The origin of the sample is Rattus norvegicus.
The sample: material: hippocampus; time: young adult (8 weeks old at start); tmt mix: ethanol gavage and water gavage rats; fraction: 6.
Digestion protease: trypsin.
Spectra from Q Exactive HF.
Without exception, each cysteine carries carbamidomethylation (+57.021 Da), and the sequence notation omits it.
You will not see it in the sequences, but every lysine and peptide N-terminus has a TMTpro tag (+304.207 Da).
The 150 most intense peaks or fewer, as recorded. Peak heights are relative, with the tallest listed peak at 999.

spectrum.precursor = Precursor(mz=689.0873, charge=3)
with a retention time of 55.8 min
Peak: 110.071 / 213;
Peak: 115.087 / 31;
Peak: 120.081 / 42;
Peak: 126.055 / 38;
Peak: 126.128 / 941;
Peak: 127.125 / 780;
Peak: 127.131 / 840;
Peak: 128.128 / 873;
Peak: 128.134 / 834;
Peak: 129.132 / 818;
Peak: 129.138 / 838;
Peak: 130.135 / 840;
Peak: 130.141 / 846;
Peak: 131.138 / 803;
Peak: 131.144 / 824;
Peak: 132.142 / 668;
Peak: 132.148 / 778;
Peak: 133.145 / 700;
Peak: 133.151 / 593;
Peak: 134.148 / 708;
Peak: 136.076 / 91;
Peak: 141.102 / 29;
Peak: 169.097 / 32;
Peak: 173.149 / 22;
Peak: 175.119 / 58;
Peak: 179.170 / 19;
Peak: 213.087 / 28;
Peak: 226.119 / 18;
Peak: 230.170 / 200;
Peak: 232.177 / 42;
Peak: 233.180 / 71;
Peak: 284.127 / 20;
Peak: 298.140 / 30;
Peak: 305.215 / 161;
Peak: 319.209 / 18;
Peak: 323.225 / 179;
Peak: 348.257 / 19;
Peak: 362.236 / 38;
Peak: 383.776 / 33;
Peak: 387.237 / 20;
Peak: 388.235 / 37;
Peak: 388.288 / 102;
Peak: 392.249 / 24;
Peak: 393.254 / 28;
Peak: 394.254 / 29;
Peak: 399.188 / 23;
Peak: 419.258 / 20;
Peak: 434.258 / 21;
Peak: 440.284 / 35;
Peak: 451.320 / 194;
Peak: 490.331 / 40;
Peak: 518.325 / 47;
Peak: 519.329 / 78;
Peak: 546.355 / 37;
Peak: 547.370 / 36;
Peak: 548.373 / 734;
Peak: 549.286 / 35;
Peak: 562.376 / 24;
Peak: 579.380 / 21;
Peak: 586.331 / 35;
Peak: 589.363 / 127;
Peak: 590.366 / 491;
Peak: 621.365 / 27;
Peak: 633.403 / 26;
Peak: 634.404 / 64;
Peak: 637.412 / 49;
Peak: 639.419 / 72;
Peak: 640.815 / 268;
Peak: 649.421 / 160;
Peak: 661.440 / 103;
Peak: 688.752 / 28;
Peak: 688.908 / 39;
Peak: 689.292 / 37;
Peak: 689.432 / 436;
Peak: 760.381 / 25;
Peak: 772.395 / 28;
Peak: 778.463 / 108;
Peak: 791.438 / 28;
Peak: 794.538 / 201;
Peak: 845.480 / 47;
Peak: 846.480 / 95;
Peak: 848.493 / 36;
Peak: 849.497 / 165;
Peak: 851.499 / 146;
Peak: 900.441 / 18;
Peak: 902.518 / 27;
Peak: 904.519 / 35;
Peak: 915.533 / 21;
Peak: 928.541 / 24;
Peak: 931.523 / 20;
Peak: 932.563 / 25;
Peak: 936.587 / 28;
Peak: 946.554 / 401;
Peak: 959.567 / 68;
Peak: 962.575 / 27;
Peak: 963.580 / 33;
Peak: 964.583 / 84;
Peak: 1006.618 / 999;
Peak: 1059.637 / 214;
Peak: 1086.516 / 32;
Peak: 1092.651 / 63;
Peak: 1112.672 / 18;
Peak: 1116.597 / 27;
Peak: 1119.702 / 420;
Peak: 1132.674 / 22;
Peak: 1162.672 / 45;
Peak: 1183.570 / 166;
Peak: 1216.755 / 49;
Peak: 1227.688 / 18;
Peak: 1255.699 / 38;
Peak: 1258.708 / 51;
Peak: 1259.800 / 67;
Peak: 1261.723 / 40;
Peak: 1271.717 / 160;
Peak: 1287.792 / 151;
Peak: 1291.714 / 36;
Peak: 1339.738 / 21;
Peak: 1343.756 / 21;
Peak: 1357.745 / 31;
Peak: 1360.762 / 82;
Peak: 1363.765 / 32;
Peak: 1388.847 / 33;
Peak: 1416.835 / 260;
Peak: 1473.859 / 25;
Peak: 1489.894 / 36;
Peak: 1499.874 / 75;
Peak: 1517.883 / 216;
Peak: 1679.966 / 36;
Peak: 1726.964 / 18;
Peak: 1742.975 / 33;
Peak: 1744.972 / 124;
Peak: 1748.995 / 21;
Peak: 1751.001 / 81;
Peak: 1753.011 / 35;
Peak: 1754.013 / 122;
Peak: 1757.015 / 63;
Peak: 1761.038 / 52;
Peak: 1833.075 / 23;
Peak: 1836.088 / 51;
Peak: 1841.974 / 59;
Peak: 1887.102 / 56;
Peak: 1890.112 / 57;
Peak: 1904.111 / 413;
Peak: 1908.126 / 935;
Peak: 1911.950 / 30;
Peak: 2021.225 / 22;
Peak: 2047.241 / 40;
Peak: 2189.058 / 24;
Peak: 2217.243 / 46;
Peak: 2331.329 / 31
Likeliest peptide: GKPDLPAETPK 0.99
Modified residues: only the fixed ones | Formula: C75[13C]21H160N16[15N]6O26 | Calculated monoisotopic mass: 2064.2401 Da | Bond coverage: 9 of 10
Interpreted peaks:
451.320: y1
548.373: y2
649.421: y3
778.463: y4
849.497: y5
946.554: y6
1059.637: y7
1271.717: y9
362.236: b1
794.538: b2
1006.618: b4
1119.702: b5
1216.755: b6
1287.792: b7
1416.835: b8
1517.883: b9
928.541: y6-H2O
1499.874: b9-H2O
1259.800: a7
1388.847: a8
1489.894: a9
141.102: PA-CO internal
169.097: PA internal
213.087: PD internal
298.140: PAE internal
399.188: PAET internal
305.215: cleaved tag
126.128: reporter
127.125: reporter
127.131: reporter
128.128: reporter
128.134: reporter
129.132: reporter
129.138: reporter
130.135: reporter
130.141: reporter
131.138: reporter
131.144: reporter
132.142: reporter
132.148: reporter
133.145: reporter
133.151: reporter
134.148: reporter